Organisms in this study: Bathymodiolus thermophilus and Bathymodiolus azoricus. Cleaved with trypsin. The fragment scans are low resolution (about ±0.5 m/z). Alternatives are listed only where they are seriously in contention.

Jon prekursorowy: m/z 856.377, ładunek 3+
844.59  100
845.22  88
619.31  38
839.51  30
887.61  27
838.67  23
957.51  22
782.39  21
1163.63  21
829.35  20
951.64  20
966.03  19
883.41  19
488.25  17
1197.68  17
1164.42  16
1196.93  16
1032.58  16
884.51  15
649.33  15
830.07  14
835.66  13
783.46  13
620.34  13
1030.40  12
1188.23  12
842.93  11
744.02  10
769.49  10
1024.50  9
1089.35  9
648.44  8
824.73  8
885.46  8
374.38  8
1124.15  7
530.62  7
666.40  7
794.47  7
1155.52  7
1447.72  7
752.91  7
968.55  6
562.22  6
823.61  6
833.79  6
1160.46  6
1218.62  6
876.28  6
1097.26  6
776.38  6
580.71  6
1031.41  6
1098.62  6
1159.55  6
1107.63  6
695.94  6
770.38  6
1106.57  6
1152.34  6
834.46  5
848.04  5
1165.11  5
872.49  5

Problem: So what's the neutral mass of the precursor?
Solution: With 1.00728 as the proton mass, (m/z − 1.00728) × 3 = 2566.109 Da.

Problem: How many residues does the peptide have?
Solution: 21 residues.

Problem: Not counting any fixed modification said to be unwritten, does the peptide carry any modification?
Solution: Yes, it is modified: oxidation on M14.

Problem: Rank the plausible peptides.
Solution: {"QLNFYKPADDSEEM[+15.9949]TYMNAQR": "very high, 99%"}

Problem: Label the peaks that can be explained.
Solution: y4 (488.25) | y5 (619.31) | y5+i (620.34) | b5-17 (649.33) | b5 (666.40) | b12-18(2+) (695.94) | b13(2+) (769.49) | b6-18 (776.38) | y6 (782.39) | y6+i (783.46) | b6 (794.47) | y14-18(2+) (830.07) | y14(2+) (838.67) | b14(2+) (842.93) | y7 (883.41) | y15(2+) (887.61) | y16(2+) (951.64) | b16-18(2+) (966.03) | y8 (1030.40) | y18(2+) (1106.57) | b19-18(2+) (1124.15) | y9 (1159.55) | y19(2+) (1163.63) | b20-18(2+) (1188.23) | b20(2+) (1196.93)

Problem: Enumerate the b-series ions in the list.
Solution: b5, b6, b13, b14 and b20.

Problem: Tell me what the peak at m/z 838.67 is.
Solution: m/z 838.67 is due to y14(2+), that is, the last 14 residues (ADDSEEMTYMNAQR), charge 2+.

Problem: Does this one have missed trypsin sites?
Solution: No.